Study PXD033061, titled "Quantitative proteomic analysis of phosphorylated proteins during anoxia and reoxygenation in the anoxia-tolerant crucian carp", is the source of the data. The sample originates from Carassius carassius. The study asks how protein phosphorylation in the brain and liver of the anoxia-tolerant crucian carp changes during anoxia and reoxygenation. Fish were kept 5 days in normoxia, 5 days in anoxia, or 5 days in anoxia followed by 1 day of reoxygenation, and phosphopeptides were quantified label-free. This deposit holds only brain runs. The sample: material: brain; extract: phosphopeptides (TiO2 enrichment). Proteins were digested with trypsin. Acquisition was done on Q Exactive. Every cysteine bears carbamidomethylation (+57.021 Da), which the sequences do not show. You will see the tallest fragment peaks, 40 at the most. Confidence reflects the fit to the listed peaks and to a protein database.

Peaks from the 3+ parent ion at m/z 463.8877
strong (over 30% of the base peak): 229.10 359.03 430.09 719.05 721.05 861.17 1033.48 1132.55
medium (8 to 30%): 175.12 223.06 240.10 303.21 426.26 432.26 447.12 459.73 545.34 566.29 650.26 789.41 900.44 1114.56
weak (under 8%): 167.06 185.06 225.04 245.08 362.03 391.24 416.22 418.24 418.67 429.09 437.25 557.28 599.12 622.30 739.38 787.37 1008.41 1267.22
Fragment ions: 175.12: y1, 240.10: b2-H2O, 432.26: y3, 459.73: y7++, 545.34: y4, 622.30: y10-NH3++, 789.41: y6, 900.44: y7-H2O, 1033.48: y8, 1132.55: y9
Best match: EQVDEDELKER
Match confidence: near certain
PTMs: none | Elemental formula: C56H92N16O25 | Precursor error: -0.5 ppm | Bond coverage: 7 of 10 | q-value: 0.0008 | Source protein: Probable N-acetyltransferase 14 (nat14, A0A6P6R3F5) | Protein positions: 144-154